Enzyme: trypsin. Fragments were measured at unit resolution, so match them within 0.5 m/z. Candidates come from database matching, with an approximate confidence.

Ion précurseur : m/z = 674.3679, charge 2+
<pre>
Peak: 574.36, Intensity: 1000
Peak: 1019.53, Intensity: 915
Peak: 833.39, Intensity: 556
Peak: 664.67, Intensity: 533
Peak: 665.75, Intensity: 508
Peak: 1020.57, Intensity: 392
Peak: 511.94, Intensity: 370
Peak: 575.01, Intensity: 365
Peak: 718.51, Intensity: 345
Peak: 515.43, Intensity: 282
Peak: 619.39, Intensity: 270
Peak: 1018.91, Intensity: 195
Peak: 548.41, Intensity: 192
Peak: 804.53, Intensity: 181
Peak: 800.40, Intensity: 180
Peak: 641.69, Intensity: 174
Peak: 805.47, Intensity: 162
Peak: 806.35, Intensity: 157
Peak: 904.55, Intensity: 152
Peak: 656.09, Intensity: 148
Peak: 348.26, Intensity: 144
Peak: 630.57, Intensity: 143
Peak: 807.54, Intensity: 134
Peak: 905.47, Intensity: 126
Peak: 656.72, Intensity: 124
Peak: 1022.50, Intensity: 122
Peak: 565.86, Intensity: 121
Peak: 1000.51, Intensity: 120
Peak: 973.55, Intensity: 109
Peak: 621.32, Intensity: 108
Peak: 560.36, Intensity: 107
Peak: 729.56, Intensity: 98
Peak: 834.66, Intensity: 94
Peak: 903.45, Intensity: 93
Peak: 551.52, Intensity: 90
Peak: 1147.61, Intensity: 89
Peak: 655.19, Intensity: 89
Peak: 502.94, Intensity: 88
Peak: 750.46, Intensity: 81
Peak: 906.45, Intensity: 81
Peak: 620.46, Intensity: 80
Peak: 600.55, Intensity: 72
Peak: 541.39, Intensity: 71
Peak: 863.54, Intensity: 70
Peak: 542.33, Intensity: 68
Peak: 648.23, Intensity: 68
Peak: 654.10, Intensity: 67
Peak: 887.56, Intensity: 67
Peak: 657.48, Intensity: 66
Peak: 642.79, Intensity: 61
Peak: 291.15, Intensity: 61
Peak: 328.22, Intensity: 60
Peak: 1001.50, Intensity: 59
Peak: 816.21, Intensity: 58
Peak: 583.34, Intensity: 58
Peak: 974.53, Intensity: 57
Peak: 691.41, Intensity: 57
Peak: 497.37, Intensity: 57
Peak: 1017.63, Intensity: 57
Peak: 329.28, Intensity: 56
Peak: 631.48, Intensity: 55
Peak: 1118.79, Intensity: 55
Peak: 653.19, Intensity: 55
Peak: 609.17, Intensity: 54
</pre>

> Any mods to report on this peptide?
No.

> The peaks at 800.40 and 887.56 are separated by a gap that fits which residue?
The peaks are 87.16 apart, matching serine (S) with residue mass 87.03.

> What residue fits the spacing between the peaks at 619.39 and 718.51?
For a gap of 99.12, the match is valine (V), with residue mass 99.07.

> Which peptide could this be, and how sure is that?
SIKWDVASISNK (99%)

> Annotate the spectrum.
329.28 b3; 348.26 y3; 497.37 b4-H2O; 515.43 b4; 548.41 y5; 574.36 y10^2; 619.39 y6; 620.46 y6 iso1; 718.51 y7; 729.56 b6; 800.40 b7; 833.39 y8; 887.56 b8; 1000.51 b9; 1019.53 y9; 1020.57 y9 iso1; 1147.61 y10

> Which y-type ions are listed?
y3, y5, y6, y7, y8, y9 and y10.

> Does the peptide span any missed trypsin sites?
1: after K3.